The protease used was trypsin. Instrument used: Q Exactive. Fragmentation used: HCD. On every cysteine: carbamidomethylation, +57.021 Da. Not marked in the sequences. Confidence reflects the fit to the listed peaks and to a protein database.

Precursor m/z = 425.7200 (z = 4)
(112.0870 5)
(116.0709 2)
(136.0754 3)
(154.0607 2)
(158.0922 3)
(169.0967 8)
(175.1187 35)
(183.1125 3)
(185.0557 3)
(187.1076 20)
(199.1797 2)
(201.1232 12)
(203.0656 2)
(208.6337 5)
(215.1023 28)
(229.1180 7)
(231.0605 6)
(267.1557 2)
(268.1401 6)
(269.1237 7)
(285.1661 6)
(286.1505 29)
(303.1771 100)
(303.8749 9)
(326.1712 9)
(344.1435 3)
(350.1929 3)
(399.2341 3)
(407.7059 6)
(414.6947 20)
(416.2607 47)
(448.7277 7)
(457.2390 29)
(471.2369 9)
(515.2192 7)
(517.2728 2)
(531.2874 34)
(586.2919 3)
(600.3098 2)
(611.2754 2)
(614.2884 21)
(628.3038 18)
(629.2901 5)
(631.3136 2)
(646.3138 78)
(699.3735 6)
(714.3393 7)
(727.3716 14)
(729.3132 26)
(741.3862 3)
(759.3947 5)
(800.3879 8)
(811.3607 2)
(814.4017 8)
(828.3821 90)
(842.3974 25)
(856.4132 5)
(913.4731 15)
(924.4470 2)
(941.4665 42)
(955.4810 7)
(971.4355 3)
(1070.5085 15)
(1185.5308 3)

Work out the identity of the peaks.
175.12: y1 | 303.18: y2 | 416.26: y3 | 208.63: y3++ | 531.29: y4 | 646.31: y5 | 759.39: y6 | 215.10: b2 | 714.34: b6 | 828.38: b7 | 414.69: b7++ | 941.47: b8 | 471.24: b8++ | 158.09: y1-NH3 | 285.17: y2-H2O | 286.15: y2-NH3 | 399.23: y3-NH3 | 628.30: y5-H2O | 629.29: y5-NH3 | 741.39: y6-H2O | 811.36: b7-NH3 | 924.45: b8-NH3 | 187.11: a2 | 800.39: a7 | 913.47: a8 | 201.12: int(VE-CO) | 203.07: int(DD-CO) | 229.12: int(VE) | 231.06: int(DD) | 344.14: int(DVE) | 515.22: int(ERDN) | 112.09: imm R-NH3

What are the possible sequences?
#1 VDVERDNLLDDLQR - confident, 99%

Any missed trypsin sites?
Total missed: 1 (after R5).